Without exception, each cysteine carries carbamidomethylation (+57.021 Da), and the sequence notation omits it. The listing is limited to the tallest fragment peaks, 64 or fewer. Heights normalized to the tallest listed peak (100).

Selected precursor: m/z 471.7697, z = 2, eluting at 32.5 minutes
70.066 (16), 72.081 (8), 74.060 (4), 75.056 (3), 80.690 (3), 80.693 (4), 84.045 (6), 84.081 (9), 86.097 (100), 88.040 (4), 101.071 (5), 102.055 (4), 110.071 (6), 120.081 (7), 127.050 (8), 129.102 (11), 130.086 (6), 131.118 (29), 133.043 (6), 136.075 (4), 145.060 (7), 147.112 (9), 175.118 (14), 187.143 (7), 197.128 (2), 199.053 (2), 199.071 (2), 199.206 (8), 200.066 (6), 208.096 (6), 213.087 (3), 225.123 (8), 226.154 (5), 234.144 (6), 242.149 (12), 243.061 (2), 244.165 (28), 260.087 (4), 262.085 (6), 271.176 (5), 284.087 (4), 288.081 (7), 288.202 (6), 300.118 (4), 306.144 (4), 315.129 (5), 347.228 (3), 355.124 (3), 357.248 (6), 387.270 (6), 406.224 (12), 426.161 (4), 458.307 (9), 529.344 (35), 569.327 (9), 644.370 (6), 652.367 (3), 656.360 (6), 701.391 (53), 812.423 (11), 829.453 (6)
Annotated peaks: y1 +R 175.12, y2 +L 288.20, y3 +V 387.27, y4 +A 458.31, y5 +A 529.34, y6 +D 644.37, y7 +G 701.39, y8 +Q 829.45, b2 +LQ 242.15, y8-NH3 812.42, y8-H2O^2 406.22, b2-NH3 225.12, a3 271.18, int GDAA 315.13, immonium V 72.08, immonium Q-NH3 84.05, immonium L/I 86.10, immonium D 88.04, immonium Q 101.07
Peptide: LQGDAAVLR, 0.99
Chemical formula: C40H71N13O13
Calculated monoisotopic mass: 941.5294 Da
Matched intensity: 53%
Bond coverage: 8 of 8
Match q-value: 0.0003
Source protein: Immunoglobulin superfamily member 8 (IGSF8, F1MTR4)

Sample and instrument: Organism of origin: Bos taurus. The sample: strain: TBL20 (BL20 infected with Theileria annulata Hissar); material: extracellular vesicles from culture supernatant; treatment: Theileria annulata infection; time: 12 hours conditioning; medium: RPMI with 20% EV-depleted fetal calf serum; extract: ultracentrifugation EV pellet, tryptic digest. Cleaved with trypsin. The data come from Q Exactive.